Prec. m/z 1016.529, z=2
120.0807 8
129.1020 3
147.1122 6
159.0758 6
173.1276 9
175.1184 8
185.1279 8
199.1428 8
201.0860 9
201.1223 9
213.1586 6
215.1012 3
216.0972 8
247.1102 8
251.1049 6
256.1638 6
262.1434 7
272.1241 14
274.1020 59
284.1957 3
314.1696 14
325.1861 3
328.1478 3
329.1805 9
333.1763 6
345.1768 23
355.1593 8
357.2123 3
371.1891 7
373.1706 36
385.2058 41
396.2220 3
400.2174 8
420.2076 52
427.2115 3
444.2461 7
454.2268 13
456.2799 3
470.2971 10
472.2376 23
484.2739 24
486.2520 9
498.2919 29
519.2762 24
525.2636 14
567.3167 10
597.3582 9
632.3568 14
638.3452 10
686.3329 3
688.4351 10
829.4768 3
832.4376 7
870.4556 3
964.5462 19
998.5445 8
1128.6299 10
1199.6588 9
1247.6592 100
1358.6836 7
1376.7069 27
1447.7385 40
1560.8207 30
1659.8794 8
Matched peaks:
1247.6592,y11
274.1020,b3
1447.7385,y13
373.1706,b4
1560.8207,y14
1376.7069,y12
345.1768,a4
472.2376,b5
964.5462,y8
314.1696,DVV internal
272.1241,GDV internal
454.2268,b5-H2O
638.3452,b7-H2O
688.4351,y6
567.3167,b6-H2O
201.0860,AE internal
201.1223,SL internal
173.1276,SL-CO internal
355.1593,b4-H2O
120.0807,imm(F)
185.1279,LA internal
175.1184,y1
1659.8794,y15
199.1428,VV internal
371.1891,GDVV internal
444.2461,a5
1358.6836,y12-H2O
213.1586,VL internal
159.0758,b2
284.1957,VLA internal
215.1012,DV internal
Possible peptides: {"TGDVVLAEPADFESLLLSR": 0.99}
Chemical formula: C90H146N22O31

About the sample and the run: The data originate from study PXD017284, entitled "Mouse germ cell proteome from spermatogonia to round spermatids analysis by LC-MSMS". The sample is from Mus musculus. Experimental condition: material: male germ cells; fraction: fraction 2. Proteins were subjected to digestion with trypsin. Tandem mass spectra were obtained on Q Exactive HF by means of HCD fragmentation.